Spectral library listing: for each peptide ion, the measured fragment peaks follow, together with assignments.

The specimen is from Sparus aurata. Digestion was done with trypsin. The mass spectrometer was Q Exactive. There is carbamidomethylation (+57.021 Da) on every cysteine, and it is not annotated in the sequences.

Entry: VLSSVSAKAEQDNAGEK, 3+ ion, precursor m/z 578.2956
129.102/47.4 = y1-H2O
130.086/9.0 = y1-NH3
136.075/16.2
147.112/14.3 = y1
159.112/7.2
173.128/7.3
175.071/8.0 = internal SS
175.118/5.3
185.164/100.0 = a2
200.139/6.0 = internal AK
213.159/31.4 = b2
235.144/7.7
256.128/15.1 = internal SSV-H2O
258.144/6.3 = y2-H2O
274.139/6.5 = internal SSV
333.176/14.2 = y3
343.160/7.9
396.187/7.7
404.213/9.4 = y4
414.196/6.1
518.256/16.7 = y5
545.260/10.2 = y10++
580.780/8.1 = y11++
624.295/26.4 = y12++
633.280/8.5 = y6
655.318/8.9
673.829/8.6 = y13++
717.344/10.8 = y14++
734.829/5.9
735.332/19.0
751.857/6.8 = y15-H2O++
760.861/52.1 = y15++
811.477/5.9
816.864/7.1
817.410/8.0 = y16++
890.383/18.0 = y8
961.419/48.8 = y9
1089.515/18.6 = y10
1160.549/8.7 = y11
1247.583/15.8 = y12
ID confidence: 0.99

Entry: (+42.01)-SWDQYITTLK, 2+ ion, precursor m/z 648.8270
92.653/8.2
92.656/3.8
101.071/3.6 = Q immonium
129.102/7.7 = y1-H2O
130.065/11.8
130.086/9.8 = y1-NH3
132.080/9.1
136.076/4.3 = Y immonium
147.113/17.1 = y1
159.091/100.0 = W immonium
170.060/14.0
187.086/12.5
187.144/3.1
244.092/8.5 = internal DQ
260.197/12.2 = y2
264.134/2.9
274.118/3.3 = internal WD-CO
277.155/3.2 = internal YI
280.108/4.9
285.087/16.7
298.118/15.2 = b2-H2O
298.176/5.4
302.113/20.2 = internal WD
361.244/15.9 = y3
407.155/8.4 = internal DQY
413.145/9.0 = b3-H2O
430.170/8.0 = internal WDQ
431.154/9.1 = b3
461.242/2.9
462.292/30.9 = y4
559.213/4.6 = b4
575.376/19.8 = y5
575.792/7.5 = y9-NH3++
686.309/3.0
722.274/4.9 = b5
738.438/20.2 = y6
849.469/7.4 = y7-NH3
866.498/10.6 = y7
964.499/3.1 = y8-NH3
981.522/17.0 = y8
ID confidence: 0.99